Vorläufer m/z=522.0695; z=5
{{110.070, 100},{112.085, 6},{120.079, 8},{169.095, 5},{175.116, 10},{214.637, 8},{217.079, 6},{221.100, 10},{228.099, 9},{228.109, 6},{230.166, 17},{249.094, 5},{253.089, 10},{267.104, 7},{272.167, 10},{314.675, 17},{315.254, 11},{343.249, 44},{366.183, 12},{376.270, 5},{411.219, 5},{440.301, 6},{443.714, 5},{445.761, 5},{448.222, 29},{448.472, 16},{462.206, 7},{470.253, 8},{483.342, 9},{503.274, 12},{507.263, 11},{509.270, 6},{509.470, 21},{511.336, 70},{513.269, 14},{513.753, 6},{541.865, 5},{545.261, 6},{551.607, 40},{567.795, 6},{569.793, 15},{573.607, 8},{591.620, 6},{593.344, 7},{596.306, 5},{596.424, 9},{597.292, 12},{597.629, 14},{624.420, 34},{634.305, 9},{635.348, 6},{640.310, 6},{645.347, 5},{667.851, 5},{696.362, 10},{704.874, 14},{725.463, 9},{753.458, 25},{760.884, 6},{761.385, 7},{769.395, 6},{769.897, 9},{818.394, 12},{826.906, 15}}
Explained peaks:
imm H: 110.07
imm R-NH3: 112.09
internal PA: 169.10
y1: 175.12
y3^2: 214.64
cleaved tag: 230.17
internal EH-H2O: 249.09
internal HD: 253.09
internal EH: 267.10
y2: 272.17
y5^2: 314.68
a1: 315.25
b1: 343.25
internal PALE: 411.22
b2: 440.30
y7^2: 443.71
b6^2: 445.76
a3: 483.34
b7^2: 503.27
prec-CH4SO^5: 509.27
b3: 511.34
b8^2: 567.80
y9-NH3^2: 569.79
b9^2: 596.31
a4: 596.42
b4: 624.42
a5: 725.46
b5: 753.46
Likeliest peptide: [TMT6plex]-LPALEHDEGM[Oxidation]LLREEAERPR
Probability: 99%
Formula: C108[13C]4H185N32[15N]O36S
Monoisotopic mass: 2605.3485 Da
Error: -14.3 ppm
Intensity explained: 56%
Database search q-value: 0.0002
Organism: Mus musculus
Neutral mass: 2605.311 Da

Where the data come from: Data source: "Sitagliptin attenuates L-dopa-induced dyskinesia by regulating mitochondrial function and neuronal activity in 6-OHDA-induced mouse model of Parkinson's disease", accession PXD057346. Organism of origin: Mus musculus. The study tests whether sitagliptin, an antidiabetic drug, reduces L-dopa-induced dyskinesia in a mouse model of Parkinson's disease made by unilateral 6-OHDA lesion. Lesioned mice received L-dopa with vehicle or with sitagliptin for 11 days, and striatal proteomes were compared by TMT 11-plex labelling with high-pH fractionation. Sample conditions: run type: fraction series; material: striatum; mixed conditions: vehicle + L-dopa and sitagliptin + L-dopa; fraction: fraction 09. The digestion used trypsin. Which instrument and fragmentation? Orbitrap Exploris 240 and HCD.